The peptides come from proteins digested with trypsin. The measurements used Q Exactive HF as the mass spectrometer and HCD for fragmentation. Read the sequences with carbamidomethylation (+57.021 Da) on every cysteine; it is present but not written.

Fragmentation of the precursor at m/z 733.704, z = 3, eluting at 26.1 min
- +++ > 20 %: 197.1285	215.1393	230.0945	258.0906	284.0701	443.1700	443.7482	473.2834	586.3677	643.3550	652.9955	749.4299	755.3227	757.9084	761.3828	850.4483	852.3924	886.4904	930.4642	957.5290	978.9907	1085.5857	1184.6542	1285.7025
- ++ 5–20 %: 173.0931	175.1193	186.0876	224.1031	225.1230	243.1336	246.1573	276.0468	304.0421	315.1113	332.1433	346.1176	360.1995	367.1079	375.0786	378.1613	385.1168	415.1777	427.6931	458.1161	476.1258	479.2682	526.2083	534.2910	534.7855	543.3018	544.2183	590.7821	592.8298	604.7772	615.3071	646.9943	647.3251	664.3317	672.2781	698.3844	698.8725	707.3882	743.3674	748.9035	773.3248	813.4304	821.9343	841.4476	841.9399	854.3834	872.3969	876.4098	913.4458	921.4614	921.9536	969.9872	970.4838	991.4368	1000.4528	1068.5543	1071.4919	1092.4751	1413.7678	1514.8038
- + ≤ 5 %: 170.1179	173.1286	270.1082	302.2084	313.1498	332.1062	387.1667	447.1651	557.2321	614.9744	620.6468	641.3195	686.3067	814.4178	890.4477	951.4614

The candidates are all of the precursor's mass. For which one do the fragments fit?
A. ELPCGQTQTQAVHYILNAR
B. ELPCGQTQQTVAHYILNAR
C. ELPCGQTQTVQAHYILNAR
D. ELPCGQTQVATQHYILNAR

Answer: C
Matched b and y ions: 22 for A, 22 for B, 25 for C and 20 for D.

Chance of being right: 99%
Peak labels: y17(3+) at 652.9955, a2 at 215.1393, y6 at 749.4299, y9 at 1085.5857, y15(2+) at 850.4483, y7 at 886.4904, int PC at 258.0906, y8 at 957.5290, y16(2+) at 930.4642, y5 at 586.3677, int PC-28 at 230.0945, y17(2+) at 978.9907, y13(2+) at 757.9084, y4 at 473.2834, y11 at 1285.7025, int PCGQ at 443.1700, y10 at 1184.6542, y7(2+) at 443.7482, y11(2+) at 643.3550, y16-17(2+) at 921.9536, y3 at 360.1995, y12 at 1413.7678, y15-17(2+) at 841.9399, int PCG at 315.1113, int CGQ at 346.1176, y13 at 1514.8038, y12-17(2+) at 698.8725, b2 at 243.1336, y14-17(2+) at 813.4304, y1 at 175.1193, int PCGQTQ at 672.2781, y10(2+) at 592.8298, y17-17(2+) at 970.4838, y9-17(2+) at 534.7855, y9-17 at 1068.5543, y12(2+) at 707.3882, y2 at 246.1573, y8(2+) at 479.2682, b2-18 at 225.1230, y14(2+) at 821.9343, int PCGQT at 544.2183, int GQ at 186.0876, y16-18(2+) at 921.4614, y13-18(2+) at 748.9035, y17-18(2+) at 969.9872, y12-18(2+) at 698.3844, y9(2+) at 543.3018, y15-18(2+) at 841.4476, int CGQT at 447.1651, y16(3+) at 620.6468